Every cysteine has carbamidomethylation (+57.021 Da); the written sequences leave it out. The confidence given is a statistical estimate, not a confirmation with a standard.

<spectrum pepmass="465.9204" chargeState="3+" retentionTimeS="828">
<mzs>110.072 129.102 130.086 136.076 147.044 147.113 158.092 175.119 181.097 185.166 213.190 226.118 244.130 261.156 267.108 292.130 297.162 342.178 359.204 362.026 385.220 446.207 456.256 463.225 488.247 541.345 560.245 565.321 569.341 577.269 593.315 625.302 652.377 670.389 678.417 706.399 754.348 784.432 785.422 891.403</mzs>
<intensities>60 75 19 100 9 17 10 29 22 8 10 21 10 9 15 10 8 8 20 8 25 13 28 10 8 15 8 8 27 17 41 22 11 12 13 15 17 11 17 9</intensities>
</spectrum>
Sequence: RHAVEIINSGSGR (prob. 0.90)
Modified residues: none | Chemical formula: C57H98N22O19 | Calculated mass: 1394.7379 Da | Mass error: +1.1 ppm | Protein match: Phosphatidylethanolamine N-methyltransferase (HYPDE_36058, N0B774) | Measured neutral mass: 1394.739 Da
Fragment ions: {"imm. H": 110.072, "y1-NH3": 158.092, "y1": 175.119, "b5^2": 297.162, "y5": 463.225, "y6-NH3": 560.245, "a5": 565.321, "y6": 577.269, "b5": 593.315, "b6": 706.399, "y8-H2O": 785.422}

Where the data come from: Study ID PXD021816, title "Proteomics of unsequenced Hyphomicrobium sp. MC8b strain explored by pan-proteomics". The sample comes from Hyphomicrobium sp. MC8b. Conditions of this sample: strain: MC8b; material: cells; medium: mineral minimal medium; time: exponential phase; genome: PRJEB40967. Protease used: trypsin. These spectra were measured on Q Exactive HF.